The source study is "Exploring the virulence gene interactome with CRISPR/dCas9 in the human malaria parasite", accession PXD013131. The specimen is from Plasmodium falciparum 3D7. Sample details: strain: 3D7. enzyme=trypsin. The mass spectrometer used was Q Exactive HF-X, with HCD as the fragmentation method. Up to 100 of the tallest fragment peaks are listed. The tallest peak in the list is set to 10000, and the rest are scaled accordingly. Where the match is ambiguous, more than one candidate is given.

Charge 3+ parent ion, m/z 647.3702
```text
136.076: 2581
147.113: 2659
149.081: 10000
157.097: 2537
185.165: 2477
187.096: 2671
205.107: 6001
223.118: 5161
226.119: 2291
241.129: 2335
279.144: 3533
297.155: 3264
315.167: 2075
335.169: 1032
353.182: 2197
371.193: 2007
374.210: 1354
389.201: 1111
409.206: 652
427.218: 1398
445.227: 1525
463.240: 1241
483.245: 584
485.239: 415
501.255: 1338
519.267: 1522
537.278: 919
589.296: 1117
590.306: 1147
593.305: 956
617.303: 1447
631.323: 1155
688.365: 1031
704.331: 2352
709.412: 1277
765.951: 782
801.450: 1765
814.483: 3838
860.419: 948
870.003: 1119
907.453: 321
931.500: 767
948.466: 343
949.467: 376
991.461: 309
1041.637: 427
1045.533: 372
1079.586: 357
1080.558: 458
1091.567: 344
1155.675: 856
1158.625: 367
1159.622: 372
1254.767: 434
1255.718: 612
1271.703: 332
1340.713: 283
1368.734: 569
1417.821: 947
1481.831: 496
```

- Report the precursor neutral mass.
  1939.089 Da, which is the difference m/z − 1.00728 multiplied by 3.

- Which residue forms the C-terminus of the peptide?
  Lysine (K)

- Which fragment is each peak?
  136.076 -> Imm-Y; 147.113 -> y1; 157.097 -> a2; 709.412 -> y12^2+; 765.951 -> y13^2+; 814.483 -> y14^2+; 870.003 -> y15-NH3^2+; 1041.637 -> y9; 1155.675 -> y10; 1254.767 -> y11; 1340.713 -> b12; 1417.821 -> y12

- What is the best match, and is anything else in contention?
  SPQPIYVNSTRPNIIIK, secure

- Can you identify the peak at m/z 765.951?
  mz=765.951; ion=y13^2+; description=the last 13 residues (IYVNSTRPNIIIK), charge 2+

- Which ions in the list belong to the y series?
  y1, y9, y10, y11, y12, y13 and y14.